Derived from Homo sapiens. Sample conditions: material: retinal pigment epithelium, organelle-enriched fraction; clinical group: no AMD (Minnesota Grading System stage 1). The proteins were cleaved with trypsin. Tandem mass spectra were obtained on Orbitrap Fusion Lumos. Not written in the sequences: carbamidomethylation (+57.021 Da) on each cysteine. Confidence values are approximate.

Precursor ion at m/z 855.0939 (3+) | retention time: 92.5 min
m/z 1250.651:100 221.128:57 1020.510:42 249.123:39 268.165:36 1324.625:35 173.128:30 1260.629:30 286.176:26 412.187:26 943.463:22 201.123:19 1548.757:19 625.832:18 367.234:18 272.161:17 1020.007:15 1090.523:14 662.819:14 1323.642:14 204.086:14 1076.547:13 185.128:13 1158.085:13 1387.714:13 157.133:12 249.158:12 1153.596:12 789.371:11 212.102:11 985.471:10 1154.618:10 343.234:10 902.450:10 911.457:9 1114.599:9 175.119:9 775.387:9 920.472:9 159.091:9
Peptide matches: {"TFYIAEQVSHHPPISAFYVSNR": "highly likely, 90%"}
Modified residues: none
Cleavages seen: 8 of 21
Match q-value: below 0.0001
From protein: Oxysterol-binding protein-related protein 8 (OSBPL8, Q9BZF1)
Species: Homo sapiens
Fragment matches:
int. IA-CO	157.133
int. IS-CO	173.128
y1	175.119
int. IA	185.128
int. IS	201.123
a2	221.128
b2	249.123
int. ISA	272.161
b3	412.187
y11^2	625.832
y16-NH3^2	911.457
y8	943.463
y18^2	1020.007
y19^2	1076.547
y10	1153.596
y20^2	1158.085
y11	1250.651
y12	1387.714